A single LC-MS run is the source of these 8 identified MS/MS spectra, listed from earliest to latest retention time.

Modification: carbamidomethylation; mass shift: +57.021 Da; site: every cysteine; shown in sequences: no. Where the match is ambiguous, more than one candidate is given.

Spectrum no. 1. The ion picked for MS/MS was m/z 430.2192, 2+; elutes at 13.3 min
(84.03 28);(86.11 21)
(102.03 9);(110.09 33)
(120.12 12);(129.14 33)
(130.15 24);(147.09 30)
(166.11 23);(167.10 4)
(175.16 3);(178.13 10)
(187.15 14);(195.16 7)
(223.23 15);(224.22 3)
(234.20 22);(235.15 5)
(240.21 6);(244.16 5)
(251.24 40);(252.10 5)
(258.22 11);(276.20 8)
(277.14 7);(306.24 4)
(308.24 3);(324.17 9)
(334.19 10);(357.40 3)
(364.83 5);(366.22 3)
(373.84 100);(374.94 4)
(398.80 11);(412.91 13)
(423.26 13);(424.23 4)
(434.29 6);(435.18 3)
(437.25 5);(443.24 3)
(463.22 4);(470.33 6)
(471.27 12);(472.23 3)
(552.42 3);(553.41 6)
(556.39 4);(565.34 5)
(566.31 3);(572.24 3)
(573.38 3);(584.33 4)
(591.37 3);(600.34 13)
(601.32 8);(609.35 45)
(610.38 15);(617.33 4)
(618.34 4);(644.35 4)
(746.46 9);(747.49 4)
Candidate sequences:
  LHGEFEK (confidence 99%)
Fragment ions:
(84.03 28) [unassigned];(86.11 21) [unassigned]
(102.03 9) [unassigned];(110.09 33) [immonium H]
(120.12 12) [immonium F];(129.14 33) [y1-H2O]
(130.15 24) [unassigned];(147.09 30) [y1]
(166.11 23) [unassigned];(167.10 4) [unassigned]
(175.16 3) [unassigned];(178.13 10) [unassigned]
(187.15 14) [unassigned];(195.16 7) [unassigned]
(223.23 15) [a2];(224.22 3) [unassigned]
(234.20 22) [b2-NH3];(235.15 5) [unassigned]
(240.21 6) [unassigned];(244.16 5) [unassigned]
(251.24 40) [b2];(252.10 5) [unassigned]
(258.22 11) [y2-H2O];(276.20 8) [y2]
(277.14 7) [unassigned];(306.24 4) [unassigned]
(308.24 3) [b3];(324.17 9) [unassigned]
(334.19 10) [unassigned];(357.40 3) [unassigned]
(364.83 5) [unassigned];(366.22 3) [unassigned]
(373.84 100) [y6++];(374.94 4) [unassigned]
(398.80 11) [unassigned];(412.91 13) [unassigned]
(423.26 13) [y3];(424.23 4) [y3 M+1]
(434.29 6) [unassigned];(435.18 3) [unassigned]
(437.25 5) [b4];(443.24 3) [unassigned]
(463.22 4) [unassigned];(470.33 6) [unassigned]
(471.27 12) [unassigned];(472.23 3) [unassigned]
(552.42 3) [y4];(553.41 6) [unassigned]
(556.39 4) [a5];(565.34 5) [unassigned]
(566.31 3) [unassigned];(572.24 3) [unassigned]
(573.38 3) [unassigned];(584.33 4) [b5]
(591.37 3) [y5-H2O];(600.34 13) [unassigned]
(601.32 8) [unassigned];(609.35 45) [y5]
(610.38 15) [y5 M+1];(617.33 4) [unassigned]
(618.34 4) [unassigned];(644.35 4) [unassigned]
(746.46 9) [y6];(747.49 4) [y6 M+1]

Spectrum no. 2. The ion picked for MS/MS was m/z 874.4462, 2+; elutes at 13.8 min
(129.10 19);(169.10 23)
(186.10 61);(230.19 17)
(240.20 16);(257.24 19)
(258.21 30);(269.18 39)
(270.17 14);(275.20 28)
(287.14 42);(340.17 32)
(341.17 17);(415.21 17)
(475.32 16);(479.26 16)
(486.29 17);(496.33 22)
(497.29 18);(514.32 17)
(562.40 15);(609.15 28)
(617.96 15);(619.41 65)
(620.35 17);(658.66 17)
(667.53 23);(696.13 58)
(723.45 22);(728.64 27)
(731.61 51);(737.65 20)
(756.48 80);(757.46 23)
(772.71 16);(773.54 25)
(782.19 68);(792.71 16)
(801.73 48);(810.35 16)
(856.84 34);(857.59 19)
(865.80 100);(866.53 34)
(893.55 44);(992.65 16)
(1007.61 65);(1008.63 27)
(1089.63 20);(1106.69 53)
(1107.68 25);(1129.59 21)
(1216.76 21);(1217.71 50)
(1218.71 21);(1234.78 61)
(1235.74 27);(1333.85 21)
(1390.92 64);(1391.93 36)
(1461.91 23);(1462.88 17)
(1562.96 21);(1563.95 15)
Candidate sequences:
  GQTAGVQVNHHGSSLQK (confidence 99%)
Fragment ions:
(129.10 19) [y1-H2O];(169.10 23) [b2-NH3]
(186.10 61) [b2];(230.19 17) [unassigned]
(240.20 16) [unassigned];(257.24 19) [y2-H2O]
(258.21 30) [y2-NH3];(269.18 39) [b3-H2O]
(270.17 14) [unassigned];(275.20 28) [y2]
(287.14 42) [b3];(340.17 32) [b4-H2O]
(341.17 17) [unassigned];(415.21 17) [b5]
(475.32 16) [y4];(479.26 16) [unassigned]
(486.29 17) [a6];(496.33 22) [b6-H2O]
(497.29 18) [unassigned];(514.32 17) [b6]
(562.40 15) [y5];(609.15 28) [unassigned]
(617.96 15) [y11++];(619.41 65) [y6]
(620.35 17) [y6 M+1];(658.66 17) [unassigned]
(667.53 23) [y12++];(696.13 58) [y13++]
(723.45 22) [b8-H2O];(728.64 27) [unassigned]
(731.61 51) [y14++];(737.65 20) [b15++]
(756.48 80) [y7];(757.46 23) [y7 M+1]
(772.71 16) [unassigned];(773.54 25) [unassigned]
(782.19 68) [y15++];(792.71 16) [unassigned]
(801.73 48) [b16++];(810.35 16) [unassigned]
(856.84 34) [unassigned];(857.59 19) [unassigned]
(865.80 100) [prec-H2O++];(866.53 34) [unassigned]
(893.55 44) [y8];(992.65 16) [b10]
(1007.61 65) [y9];(1008.63 27) [y9 M+1]
(1089.63 20) [y10-NH3];(1106.69 53) [y10]
(1107.68 25) [y10 M+1];(1129.59 21) [b11]
(1216.76 21) [y11-H2O];(1217.71 50) [y11-NH3]
(1218.71 21) [y11-NH3 M+1];(1234.78 61) [y11]
(1235.74 27) [y11 M+1];(1333.85 21) [y12]
(1390.92 64) [y13];(1391.93 36) [y13 M+1]
(1461.91 23) [y14];(1462.88 17) [y14 M+1]
(1562.96 21) [y15];(1563.95 15) [y15 M+1]

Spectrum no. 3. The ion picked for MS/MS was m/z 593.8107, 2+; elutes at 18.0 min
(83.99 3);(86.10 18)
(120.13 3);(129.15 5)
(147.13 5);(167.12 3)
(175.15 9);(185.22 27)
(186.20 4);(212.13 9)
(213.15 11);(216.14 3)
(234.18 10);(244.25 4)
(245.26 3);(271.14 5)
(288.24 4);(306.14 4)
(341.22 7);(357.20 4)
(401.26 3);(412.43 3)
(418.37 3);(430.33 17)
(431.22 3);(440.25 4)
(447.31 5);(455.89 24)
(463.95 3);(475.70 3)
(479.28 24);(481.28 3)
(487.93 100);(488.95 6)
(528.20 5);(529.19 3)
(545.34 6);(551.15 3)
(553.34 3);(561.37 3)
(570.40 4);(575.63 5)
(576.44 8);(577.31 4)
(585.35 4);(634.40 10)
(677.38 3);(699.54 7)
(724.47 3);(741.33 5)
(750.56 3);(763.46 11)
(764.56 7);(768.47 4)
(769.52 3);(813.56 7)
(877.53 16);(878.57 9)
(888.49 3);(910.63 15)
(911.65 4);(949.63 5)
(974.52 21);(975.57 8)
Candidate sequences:
  IVPNEGM[Oxidation]PVSK (confidence 99%)
Fragment ions:
(83.99 3) [unassigned];(86.10 18) [unassigned]
(120.13 3) [unassigned];(129.15 5) [y1-H2O]
(147.13 5) [y1];(167.12 3) [unassigned]
(175.15 9) [unassigned];(185.22 27) [a2]
(186.20 4) [unassigned];(212.13 9) [unassigned]
(213.15 11) [b2];(216.14 3) [y2-H2O]
(234.18 10) [y2];(244.25 4) [unassigned]
(245.26 3) [unassigned];(271.14 5) [unassigned]
(288.24 4) [unassigned];(306.14 4) [unassigned]
(341.22 7) [unassigned];(357.20 4) [unassigned]
(401.26 3) [unassigned];(412.43 3) [unassigned]
(418.37 3) [unassigned];(430.33 17) [y4]
(431.22 3) [y4 M+1];(440.25 4) [unassigned]
(447.31 5) [unassigned];(455.89 24) [unassigned]
(463.95 3) [unassigned];(475.70 3) [unassigned]
(479.28 24) [unassigned];(481.28 3) [unassigned]
(487.93 100) [y9++];(488.95 6) [unassigned]
(528.20 5) [unassigned];(529.19 3) [unassigned]
(545.34 6) [unassigned];(551.15 3) [unassigned]
(553.34 3) [b5];(561.37 3) [unassigned]
(570.40 4) [unassigned];(575.63 5) [unassigned]
(576.44 8) [unassigned];(577.31 4) [unassigned]
(585.35 4) [unassigned];(634.40 10) [y6]
(677.38 3) [unassigned];(699.54 7) [unassigned]
(724.47 3) [unassigned];(741.33 5) [unassigned]
(750.56 3) [unassigned];(763.46 11) [y7]
(764.56 7) [y7 M+1];(768.47 4) [unassigned]
(769.52 3) [unassigned];(813.56 7) [unassigned]
(877.53 16) [y8];(878.57 9) [y8 M+1]
(888.49 3) [unassigned];(910.63 15) [unassigned]
(911.65 4) [unassigned];(949.63 5) [unassigned]
(974.52 21) [y9];(975.57 8) [y9 M+1]

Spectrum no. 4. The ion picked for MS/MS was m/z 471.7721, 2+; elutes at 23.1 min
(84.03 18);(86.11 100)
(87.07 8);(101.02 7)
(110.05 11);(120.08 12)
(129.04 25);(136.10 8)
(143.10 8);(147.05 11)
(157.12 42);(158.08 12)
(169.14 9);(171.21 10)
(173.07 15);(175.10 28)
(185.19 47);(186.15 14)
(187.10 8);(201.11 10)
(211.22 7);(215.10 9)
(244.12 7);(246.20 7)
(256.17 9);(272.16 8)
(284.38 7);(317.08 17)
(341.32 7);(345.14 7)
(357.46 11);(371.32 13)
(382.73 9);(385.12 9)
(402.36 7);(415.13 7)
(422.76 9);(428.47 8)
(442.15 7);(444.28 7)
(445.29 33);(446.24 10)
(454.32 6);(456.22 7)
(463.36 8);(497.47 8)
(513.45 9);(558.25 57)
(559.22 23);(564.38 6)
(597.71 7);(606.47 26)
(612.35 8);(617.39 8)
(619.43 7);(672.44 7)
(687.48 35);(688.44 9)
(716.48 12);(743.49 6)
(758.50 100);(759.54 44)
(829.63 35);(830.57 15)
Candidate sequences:
  LAAELQAAR (confidence 99%)
Fragment ions:
(84.03 18) [unassigned];(86.11 100) [unassigned]
(87.07 8) [unassigned];(101.02 7) [unassigned]
(110.05 11) [unassigned];(120.08 12) [unassigned]
(129.04 25) [unassigned];(136.10 8) [unassigned]
(143.10 8) [unassigned];(147.05 11) [unassigned]
(157.12 42) [a2 or y1-H2O];(158.08 12) [unassigned]
(169.14 9) [unassigned];(171.21 10) [unassigned]
(173.07 15) [unassigned];(175.10 28) [y1]
(185.19 47) [b2];(186.15 14) [unassigned]
(187.10 8) [unassigned];(201.11 10) [unassigned]
(211.22 7) [unassigned];(215.10 9) [unassigned]
(244.12 7) [unassigned];(246.20 7) [y2]
(256.17 9) [b3];(272.16 8) [unassigned]
(284.38 7) [unassigned];(317.08 17) [y3]
(341.32 7) [unassigned];(345.14 7) [unassigned]
(357.46 11) [unassigned];(371.32 13) [unassigned]
(382.73 9) [unassigned];(385.12 9) [b4]
(402.36 7) [unassigned];(415.13 7) [unassigned]
(422.76 9) [unassigned];(428.47 8) [unassigned]
(442.15 7) [unassigned];(444.28 7) [unassigned]
(445.29 33) [y4];(446.24 10) [y4 M+1]
(454.32 6) [unassigned];(456.22 7) [unassigned]
(463.36 8) [unassigned];(497.47 8) [unassigned]
(513.45 9) [unassigned];(558.25 57) [y5]
(559.22 23) [y5 M+1];(564.38 6) [unassigned]
(597.71 7) [unassigned];(606.47 26) [unassigned]
(612.35 8) [unassigned];(617.39 8) [unassigned]
(619.43 7) [unassigned];(672.44 7) [unassigned]
(687.48 35) [y6];(688.44 9) [y6 M+1]
(716.48 12) [unassigned];(743.49 6) [unassigned]
(758.50 100) [y7];(759.54 44) [y7 M+1]
(829.63 35) [y8];(830.57 15) [y8 M+1]

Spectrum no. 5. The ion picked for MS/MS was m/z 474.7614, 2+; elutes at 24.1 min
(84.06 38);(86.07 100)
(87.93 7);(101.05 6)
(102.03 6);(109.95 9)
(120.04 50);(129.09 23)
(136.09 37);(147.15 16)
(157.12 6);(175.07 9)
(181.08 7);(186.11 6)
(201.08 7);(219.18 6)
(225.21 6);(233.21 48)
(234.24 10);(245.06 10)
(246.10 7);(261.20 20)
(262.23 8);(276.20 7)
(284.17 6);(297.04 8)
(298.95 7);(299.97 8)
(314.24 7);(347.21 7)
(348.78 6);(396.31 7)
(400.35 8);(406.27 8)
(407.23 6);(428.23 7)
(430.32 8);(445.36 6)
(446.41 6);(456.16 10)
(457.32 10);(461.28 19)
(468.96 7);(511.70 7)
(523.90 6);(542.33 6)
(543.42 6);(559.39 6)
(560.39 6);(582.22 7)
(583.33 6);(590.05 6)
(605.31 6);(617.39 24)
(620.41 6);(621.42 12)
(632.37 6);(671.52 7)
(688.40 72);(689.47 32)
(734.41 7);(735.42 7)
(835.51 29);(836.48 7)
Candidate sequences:
  IFAGVNAEK (confidence 99%)
Fragment ions:
(84.06 38) [unassigned];(86.07 100) [unassigned]
(87.93 7) [unassigned];(101.05 6) [unassigned]
(102.03 6) [unassigned];(109.95 9) [unassigned]
(120.04 50) [immonium F];(129.09 23) [y1-H2O]
(136.09 37) [unassigned];(147.15 16) [y1]
(157.12 6) [unassigned];(175.07 9) [unassigned]
(181.08 7) [unassigned];(186.11 6) [unassigned]
(201.08 7) [unassigned];(219.18 6) [unassigned]
(225.21 6) [unassigned];(233.21 48) [a2]
(234.24 10) [unassigned];(245.06 10) [unassigned]
(246.10 7) [unassigned];(261.20 20) [b2]
(262.23 8) [unassigned];(276.20 7) [y2]
(284.17 6) [unassigned];(297.04 8) [unassigned]
(298.95 7) [unassigned];(299.97 8) [unassigned]
(314.24 7) [b3-H2O];(347.21 7) [y3]
(348.78 6) [unassigned];(396.31 7) [unassigned]
(400.35 8) [unassigned];(406.27 8) [unassigned]
(407.23 6) [unassigned];(428.23 7) [unassigned]
(430.32 8) [unassigned];(445.36 6) [unassigned]
(446.41 6) [unassigned];(456.16 10) [unassigned]
(457.32 10) [unassigned];(461.28 19) [y4]
(468.96 7) [unassigned];(511.70 7) [unassigned]
(523.90 6) [unassigned];(542.33 6) [y5-H2O]
(543.42 6) [unassigned];(559.39 6) [unassigned]
(560.39 6) [unassigned];(582.22 7) [unassigned]
(583.33 6) [unassigned];(590.05 6) [unassigned]
(605.31 6) [unassigned];(617.39 24) [y6]
(620.41 6) [unassigned];(621.42 12) [unassigned]
(632.37 6) [unassigned];(671.52 7) [unassigned]
(688.40 72) [y7];(689.47 32) [y7 M+1]
(734.41 7) [unassigned];(735.42 7) [unassigned]
(835.51 29) [y8];(836.48 7) [y8 M+1]

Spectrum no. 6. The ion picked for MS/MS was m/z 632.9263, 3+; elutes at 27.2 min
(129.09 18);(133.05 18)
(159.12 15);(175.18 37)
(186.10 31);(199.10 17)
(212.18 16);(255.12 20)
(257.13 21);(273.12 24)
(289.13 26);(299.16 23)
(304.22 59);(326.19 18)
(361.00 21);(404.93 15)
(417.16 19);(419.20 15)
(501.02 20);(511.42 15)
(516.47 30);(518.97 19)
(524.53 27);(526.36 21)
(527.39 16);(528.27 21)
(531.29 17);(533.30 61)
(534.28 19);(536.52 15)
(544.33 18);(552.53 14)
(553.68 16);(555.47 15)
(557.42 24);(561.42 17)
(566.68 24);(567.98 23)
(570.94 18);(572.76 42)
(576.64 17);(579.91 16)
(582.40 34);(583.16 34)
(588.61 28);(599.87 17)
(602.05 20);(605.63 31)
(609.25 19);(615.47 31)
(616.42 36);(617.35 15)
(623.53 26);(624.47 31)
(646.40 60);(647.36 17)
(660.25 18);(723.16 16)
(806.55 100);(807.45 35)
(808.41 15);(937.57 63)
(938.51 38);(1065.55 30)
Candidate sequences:
  ANSAAECQQMCLNDER (confidence 99%)
Fragment ions:
(129.09 18) [unassigned];(133.05 18) [unassigned]
(159.12 15) [unassigned];(175.18 37) [y1]
(186.10 31) [b2];(199.10 17) [unassigned]
(212.18 16) [unassigned];(255.12 20) [b3-H2O]
(257.13 21) [unassigned];(273.12 24) [b3]
(289.13 26) [unassigned];(299.16 23) [unassigned]
(304.22 59) [y2];(326.19 18) [b4-H2O]
(361.00 21) [unassigned];(404.93 15) [unassigned]
(417.16 19) [unassigned];(419.20 15) [y3]
(501.02 20) [unassigned];(511.42 15) [unassigned]
(516.47 30) [unassigned];(518.97 19) [unassigned]
(524.53 27) [unassigned];(526.36 21) [b6-H2O]
(527.39 16) [unassigned];(528.27 21) [unassigned]
(531.29 17) [unassigned];(533.30 61) [y4]
(534.28 19) [y4 M+1];(536.52 15) [unassigned]
(544.33 18) [b6];(552.53 14) [unassigned]
(553.68 16) [unassigned];(555.47 15) [unassigned]
(557.42 24) [unassigned];(561.42 17) [unassigned]
(566.68 24) [unassigned];(567.98 23) [unassigned]
(570.94 18) [unassigned];(572.76 42) [unassigned]
(576.64 17) [unassigned];(579.91 16) [unassigned]
(582.40 34) [unassigned];(583.16 34) [unassigned]
(588.61 28) [unassigned];(599.87 17) [unassigned]
(602.05 20) [unassigned];(605.63 31) [unassigned]
(609.25 19) [unassigned];(615.47 31) [unassigned]
(616.42 36) [unassigned];(617.35 15) [unassigned]
(623.53 26) [unassigned];(624.47 31) [unassigned]
(646.40 60) [y5];(647.36 17) [y5 M+1]
(660.25 18) [unassigned];(723.16 16) [unassigned]
(806.55 100) [y6];(807.45 35) [y6 M+1]
(808.41 15) [unassigned];(937.57 63) [y7]
(938.51 38) [y7 M+1];(1065.55 30) [y8]

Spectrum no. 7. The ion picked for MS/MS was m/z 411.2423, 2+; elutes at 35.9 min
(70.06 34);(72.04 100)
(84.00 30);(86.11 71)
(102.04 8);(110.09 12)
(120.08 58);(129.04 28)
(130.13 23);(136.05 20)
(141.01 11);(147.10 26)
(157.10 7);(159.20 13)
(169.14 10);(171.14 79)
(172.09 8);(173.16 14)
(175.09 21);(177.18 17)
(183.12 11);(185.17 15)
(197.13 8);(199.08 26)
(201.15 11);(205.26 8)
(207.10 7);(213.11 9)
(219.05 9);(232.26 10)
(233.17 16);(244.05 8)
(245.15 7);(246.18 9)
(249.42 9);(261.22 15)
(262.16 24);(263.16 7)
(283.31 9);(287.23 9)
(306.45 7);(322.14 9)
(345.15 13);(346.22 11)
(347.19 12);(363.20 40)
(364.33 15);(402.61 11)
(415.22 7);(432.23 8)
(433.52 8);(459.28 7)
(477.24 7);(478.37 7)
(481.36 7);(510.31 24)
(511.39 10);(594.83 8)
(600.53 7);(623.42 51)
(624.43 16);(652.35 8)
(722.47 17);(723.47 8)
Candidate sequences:
  VVLFTDK (confidence 99%)
Fragment ions:
(70.06 34) [unassigned];(72.04 100) [unassigned]
(84.00 30) [unassigned];(86.11 71) [immonium L/I]
(102.04 8) [unassigned];(110.09 12) [unassigned]
(120.08 58) [immonium F];(129.04 28) [y1-H2O]
(130.13 23) [unassigned];(136.05 20) [unassigned]
(141.01 11) [unassigned];(147.10 26) [y1]
(157.10 7) [unassigned];(159.20 13) [unassigned]
(169.14 10) [unassigned];(171.14 79) [a2]
(172.09 8) [unassigned];(173.16 14) [unassigned]
(175.09 21) [unassigned];(177.18 17) [unassigned]
(183.12 11) [unassigned];(185.17 15) [unassigned]
(197.13 8) [unassigned];(199.08 26) [b2]
(201.15 11) [unassigned];(205.26 8) [unassigned]
(207.10 7) [unassigned];(213.11 9) [unassigned]
(219.05 9) [unassigned];(232.26 10) [unassigned]
(233.17 16) [unassigned];(244.05 8) [unassigned]
(245.15 7) [unassigned];(246.18 9) [unassigned]
(249.42 9) [unassigned];(261.22 15) [unassigned]
(262.16 24) [y2];(263.16 7) [unassigned]
(283.31 9) [unassigned];(287.23 9) [unassigned]
(306.45 7) [unassigned];(322.14 9) [unassigned]
(345.15 13) [unassigned];(346.22 11) [unassigned]
(347.19 12) [unassigned];(363.20 40) [y3]
(364.33 15) [unassigned];(402.61 11) [unassigned]
(415.22 7) [unassigned];(432.23 8) [unassigned]
(433.52 8) [unassigned];(459.28 7) [b4]
(477.24 7) [unassigned];(478.37 7) [unassigned]
(481.36 7) [unassigned];(510.31 24) [y4]
(511.39 10) [y4 M+1];(594.83 8) [unassigned]
(600.53 7) [unassigned];(623.42 51) [y5]
(624.43 16) [y5 M+1];(652.35 8) [unassigned]
(722.47 17) [y6];(723.47 8) [y6 M+1]

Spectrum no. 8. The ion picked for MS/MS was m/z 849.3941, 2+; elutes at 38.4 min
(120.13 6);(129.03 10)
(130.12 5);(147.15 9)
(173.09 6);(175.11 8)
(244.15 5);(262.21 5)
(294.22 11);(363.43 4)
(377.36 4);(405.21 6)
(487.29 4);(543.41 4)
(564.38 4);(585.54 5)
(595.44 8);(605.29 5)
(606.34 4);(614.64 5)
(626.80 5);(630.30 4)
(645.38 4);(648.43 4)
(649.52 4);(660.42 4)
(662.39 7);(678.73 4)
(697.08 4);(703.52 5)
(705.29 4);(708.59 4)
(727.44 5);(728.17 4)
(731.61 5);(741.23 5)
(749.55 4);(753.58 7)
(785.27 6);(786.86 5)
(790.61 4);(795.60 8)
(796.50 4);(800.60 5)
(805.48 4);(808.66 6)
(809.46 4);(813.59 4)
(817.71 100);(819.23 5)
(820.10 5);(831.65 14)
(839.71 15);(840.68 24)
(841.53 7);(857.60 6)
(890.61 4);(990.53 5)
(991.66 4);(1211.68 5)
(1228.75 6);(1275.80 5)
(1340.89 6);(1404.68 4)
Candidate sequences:
  RM[Oxidation]GAEVAGDSIGDEFK (confidence 99%)
Fragment ions:
(120.13 6) [immonium F];(129.03 10) [a1 or y1-H2O]
(130.12 5) [unassigned];(147.15 9) [y1]
(173.09 6) [unassigned];(175.11 8) [unassigned]
(244.15 5) [unassigned];(262.21 5) [unassigned]
(294.22 11) [y2];(363.43 4) [unassigned]
(377.36 4) [unassigned];(405.21 6) [unassigned]
(487.29 4) [unassigned];(543.41 4) [b5-H2O]
(564.38 4) [unassigned];(585.54 5) [unassigned]
(595.44 8) [y5];(605.29 5) [unassigned]
(606.34 4) [unassigned];(614.64 5) [unassigned]
(626.80 5) [unassigned];(630.30 4) [unassigned]
(645.38 4) [unassigned];(648.43 4) [unassigned]
(649.52 4) [unassigned];(660.42 4) [b6]
(662.39 7) [unassigned];(678.73 4) [unassigned]
(697.08 4) [unassigned];(703.52 5) [a7]
(705.29 4) [unassigned];(708.59 4) [y6]
(727.44 5) [unassigned];(728.17 4) [unassigned]
(731.61 5) [b7];(741.23 5) [unassigned]
(749.55 4) [unassigned];(753.58 7) [unassigned]
(785.27 6) [unassigned];(786.86 5) [unassigned]
(790.61 4) [unassigned];(795.60 8) [y7]
(796.50 4) [y7 M+1];(800.60 5) [unassigned]
(805.48 4) [unassigned];(808.66 6) [unassigned]
(809.46 4) [unassigned];(813.59 4) [unassigned]
(817.71 100) [unassigned];(819.23 5) [unassigned]
(820.10 5) [unassigned];(831.65 14) [unassigned]
(839.71 15) [unassigned];(840.68 24) [prec-H2O++]
(841.53 7) [unassigned];(857.60 6) [unassigned]
(890.61 4) [unassigned];(990.53 5) [b10]
(991.66 4) [b10 M+1];(1211.68 5) [unassigned]
(1228.75 6) [unassigned];(1275.80 5) [b13]
(1340.89 6) [unassigned];(1404.68 4) [b14]

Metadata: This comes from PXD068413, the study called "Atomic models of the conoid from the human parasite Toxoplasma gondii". The material is from Toxoplasma gondii. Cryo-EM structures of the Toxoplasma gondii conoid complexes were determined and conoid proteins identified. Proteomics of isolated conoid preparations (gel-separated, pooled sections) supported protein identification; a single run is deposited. Proteolytic enzyme: trypsin. The data come from Orbitrap Eclipse. Low-resolution MS/MS; allow 0.5 m/z on fragment masses.